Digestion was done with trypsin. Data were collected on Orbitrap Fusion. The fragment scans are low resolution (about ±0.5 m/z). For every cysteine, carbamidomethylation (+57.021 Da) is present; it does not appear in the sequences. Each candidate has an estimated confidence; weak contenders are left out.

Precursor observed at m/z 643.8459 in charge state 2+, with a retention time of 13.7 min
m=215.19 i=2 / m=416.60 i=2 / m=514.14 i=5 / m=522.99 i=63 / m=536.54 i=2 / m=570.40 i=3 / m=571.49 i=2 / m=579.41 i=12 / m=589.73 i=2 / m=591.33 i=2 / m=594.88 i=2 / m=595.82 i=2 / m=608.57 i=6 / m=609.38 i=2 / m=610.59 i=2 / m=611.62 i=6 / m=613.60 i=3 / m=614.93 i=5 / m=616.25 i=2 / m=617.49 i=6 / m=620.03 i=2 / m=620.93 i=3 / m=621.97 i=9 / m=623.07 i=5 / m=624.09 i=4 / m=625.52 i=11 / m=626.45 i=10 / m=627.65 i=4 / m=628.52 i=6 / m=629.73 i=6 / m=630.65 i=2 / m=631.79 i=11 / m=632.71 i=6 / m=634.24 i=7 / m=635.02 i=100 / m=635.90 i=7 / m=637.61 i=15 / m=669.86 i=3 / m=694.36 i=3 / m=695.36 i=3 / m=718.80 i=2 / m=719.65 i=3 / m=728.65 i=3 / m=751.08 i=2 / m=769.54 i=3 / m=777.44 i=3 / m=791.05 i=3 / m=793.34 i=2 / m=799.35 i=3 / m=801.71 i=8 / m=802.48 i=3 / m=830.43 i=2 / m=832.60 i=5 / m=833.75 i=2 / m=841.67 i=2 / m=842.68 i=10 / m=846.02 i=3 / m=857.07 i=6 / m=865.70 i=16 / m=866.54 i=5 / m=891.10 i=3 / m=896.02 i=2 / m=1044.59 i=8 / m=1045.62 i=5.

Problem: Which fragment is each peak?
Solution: 617.49 y5; 832.60 y7 +SK; 1044.59 y9 +PD; 522.99 y9^2; 579.41 y10^2 +L; 799.35 b7; 215.19 a2; 635.02 parent-H2O^2; 833.75 y7 13C; 1045.62 y9 13C

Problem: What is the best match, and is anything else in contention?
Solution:
1) ELPDSKEIVEK [95%]